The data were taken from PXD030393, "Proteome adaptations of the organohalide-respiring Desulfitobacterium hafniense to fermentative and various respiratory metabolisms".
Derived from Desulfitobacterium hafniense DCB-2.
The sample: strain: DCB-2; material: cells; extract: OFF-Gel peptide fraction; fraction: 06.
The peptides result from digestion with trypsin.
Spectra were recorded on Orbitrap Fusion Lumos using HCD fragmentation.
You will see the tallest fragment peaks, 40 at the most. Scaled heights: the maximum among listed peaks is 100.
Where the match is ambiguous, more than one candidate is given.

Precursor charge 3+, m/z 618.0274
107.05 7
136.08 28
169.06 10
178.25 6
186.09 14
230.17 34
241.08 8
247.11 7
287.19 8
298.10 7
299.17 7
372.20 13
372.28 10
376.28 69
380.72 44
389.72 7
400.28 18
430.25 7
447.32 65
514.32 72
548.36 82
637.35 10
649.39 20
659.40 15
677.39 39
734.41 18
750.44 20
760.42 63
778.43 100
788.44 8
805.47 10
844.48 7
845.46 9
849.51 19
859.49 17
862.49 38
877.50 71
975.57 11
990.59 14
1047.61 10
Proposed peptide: [+229.1629]-GINYTVLGQETAK[+229.1629]
Confidence in the match: near certain, 99%
Formula: C77[13C]8H140N18[15N]2O25
Monoisotopic mass: 1851.0508 Da
Intensity explained: 86%
Taxon: Desulfitobacterium hafniense
Measured neutral mass: 1851.060 Da
Order not fixed by the main ion series: Q9-E10
Peak identities:
  136.08 immonium Y
  186.09 int. GQ
  230.17 intact tag
  287.19 b(1)
  299.17 int. LGQ
  372.28 a(2)
  376.28 y(1)
  400.28 b(2)
  447.32 y(2)
  514.32 b(3)
  548.36 y(3)
  649.39 a(4)
  659.40 y(4)-H2O
  677.39 b(4)
  750.44 a(5)
  760.42 b(5)-H2O
  778.43 b(5)
  788.44 y(5)-NH3
  805.47 y(5)
  844.48 y(6)-H2O
  845.46 y(6)-NH3
  849.51 a(6)
  859.49 b(6)-H2O
  862.49 y(6)
  877.50 b(6)
  975.57 y(7)
  990.59 b(7)
  1047.61 b(8)